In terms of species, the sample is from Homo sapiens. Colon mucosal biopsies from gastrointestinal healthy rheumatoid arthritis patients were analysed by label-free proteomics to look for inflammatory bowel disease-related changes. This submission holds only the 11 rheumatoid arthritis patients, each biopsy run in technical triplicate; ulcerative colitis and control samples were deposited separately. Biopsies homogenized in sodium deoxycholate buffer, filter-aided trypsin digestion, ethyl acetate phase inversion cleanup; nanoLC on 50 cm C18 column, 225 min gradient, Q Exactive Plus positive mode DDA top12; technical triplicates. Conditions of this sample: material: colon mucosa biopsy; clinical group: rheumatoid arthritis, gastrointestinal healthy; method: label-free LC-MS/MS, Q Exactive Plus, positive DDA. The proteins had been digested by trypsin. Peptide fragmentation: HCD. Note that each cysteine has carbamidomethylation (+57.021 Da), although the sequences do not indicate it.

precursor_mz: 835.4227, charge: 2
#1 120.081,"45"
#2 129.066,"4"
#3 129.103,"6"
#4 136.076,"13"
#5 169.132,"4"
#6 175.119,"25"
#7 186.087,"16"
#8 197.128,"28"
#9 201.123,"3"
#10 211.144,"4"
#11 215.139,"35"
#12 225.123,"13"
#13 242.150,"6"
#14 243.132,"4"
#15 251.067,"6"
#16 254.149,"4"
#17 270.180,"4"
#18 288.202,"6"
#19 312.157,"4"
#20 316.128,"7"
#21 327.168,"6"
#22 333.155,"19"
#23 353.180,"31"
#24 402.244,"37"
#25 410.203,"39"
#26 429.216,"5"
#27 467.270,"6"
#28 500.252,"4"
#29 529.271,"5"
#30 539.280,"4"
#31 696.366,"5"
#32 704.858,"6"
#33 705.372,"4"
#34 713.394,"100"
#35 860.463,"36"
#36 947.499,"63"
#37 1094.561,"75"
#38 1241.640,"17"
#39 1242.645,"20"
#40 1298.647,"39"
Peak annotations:
- 713.394: y6
- 1094.561: y9
- 947.499: y8
- 120.081: imm(F)
- 410.203: b4-H2O
- 1298.647: y11
- 402.244: y3
- 860.463: y7
- 215.139: a2
- 353.180: b3-H2O
- 197.128: internal-PV
- 175.119: y1
- 1242.645: y10 13C
- 333.155: internal-QGF
- 1241.640: y10
- 186.087: internal-QG
- 225.123: b2-H2O
- 242.150: internal-IQ
- 704.858: y12-H2O++
- 288.202: y2
- 696.366: y6-NH3
- 169.132: internal-PV-CO
- 500.252: y4-NH3
- 312.157: internal-PVD
- 243.132: b2
- 539.280: y9-NH3++
Matches: {"EIQGFFSFPVDNLR via the M+1 peak": 0.90}
Chemical formula: C78H113N19O22
Bond coverage: 10 of 13
Protein's organism: Homo sapiens
Measured neutral mass: 1668.831 Da (M+1 peak)